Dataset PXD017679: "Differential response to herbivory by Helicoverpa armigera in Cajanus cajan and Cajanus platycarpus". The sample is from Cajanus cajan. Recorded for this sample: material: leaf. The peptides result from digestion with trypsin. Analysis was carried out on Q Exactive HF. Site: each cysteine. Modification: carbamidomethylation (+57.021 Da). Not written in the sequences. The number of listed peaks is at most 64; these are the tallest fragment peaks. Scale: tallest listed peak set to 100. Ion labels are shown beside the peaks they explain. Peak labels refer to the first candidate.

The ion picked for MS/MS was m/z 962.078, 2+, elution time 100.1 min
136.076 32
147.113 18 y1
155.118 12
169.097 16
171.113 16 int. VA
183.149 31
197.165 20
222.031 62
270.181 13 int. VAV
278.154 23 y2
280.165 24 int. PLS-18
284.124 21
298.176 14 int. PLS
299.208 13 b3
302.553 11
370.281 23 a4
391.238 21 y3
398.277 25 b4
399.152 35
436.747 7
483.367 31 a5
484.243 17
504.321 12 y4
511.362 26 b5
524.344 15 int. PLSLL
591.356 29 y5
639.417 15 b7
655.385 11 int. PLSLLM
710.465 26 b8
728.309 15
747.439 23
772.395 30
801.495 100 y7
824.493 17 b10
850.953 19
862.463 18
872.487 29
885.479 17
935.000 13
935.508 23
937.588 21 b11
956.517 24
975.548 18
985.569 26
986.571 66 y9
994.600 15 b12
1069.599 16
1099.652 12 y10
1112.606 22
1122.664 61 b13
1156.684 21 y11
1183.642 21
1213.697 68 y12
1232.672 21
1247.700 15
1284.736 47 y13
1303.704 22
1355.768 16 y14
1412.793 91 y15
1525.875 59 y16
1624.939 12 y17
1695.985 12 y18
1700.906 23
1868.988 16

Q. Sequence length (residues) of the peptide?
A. Residues: 20.

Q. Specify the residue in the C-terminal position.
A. Lysine (K)

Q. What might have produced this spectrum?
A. KVAVLGAAGGIGQPLSLLMK, secure, 99%

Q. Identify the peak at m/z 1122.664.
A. What appears at m/z 1122.664 is b13, namely the first 13 residues (KVAVLGAAGGIGQ), charge 1+.

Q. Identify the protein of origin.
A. Malate dehydrogenase (KK1_014685, A0A151SWU6), residues 35 to 54.